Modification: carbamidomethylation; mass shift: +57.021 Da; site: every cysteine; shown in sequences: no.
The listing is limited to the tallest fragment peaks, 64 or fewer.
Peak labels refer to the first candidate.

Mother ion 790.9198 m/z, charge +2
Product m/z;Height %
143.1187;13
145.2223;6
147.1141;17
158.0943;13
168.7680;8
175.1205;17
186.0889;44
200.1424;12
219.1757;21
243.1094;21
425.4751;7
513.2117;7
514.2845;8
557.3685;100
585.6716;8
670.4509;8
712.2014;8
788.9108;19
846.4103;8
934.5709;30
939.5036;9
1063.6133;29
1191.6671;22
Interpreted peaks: 147.1141 is y1 | 557.3685 is y5 | 670.4509 is y6 | 934.5709 is y8 | 1063.6133 is y9 | 1191.6671 is y10 | 186.0889 is b2 | 243.1094 is b3 | 158.0943 is a2
Leading candidate: NAGFQEYTIPITVK
Estimated probability: 0.99
Mods: none; Chemical formula: C73H113N17O22; Precursor mass error: +0.3 ppm; Explained intensity: 66%; Cleavages seen: 8 of 13; Source protein: Desmocollin-3 (DSC3, Q14574); Protein positions: 640-653; Taxon: Homo sapiens

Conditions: The sample material stems from Homo sapiens. Recorded for this sample: material: laser-microdissected glomeruli (FFPE kidney biopsy); clinical group: C3 glomerulonephritis. Cleaved with trypsin.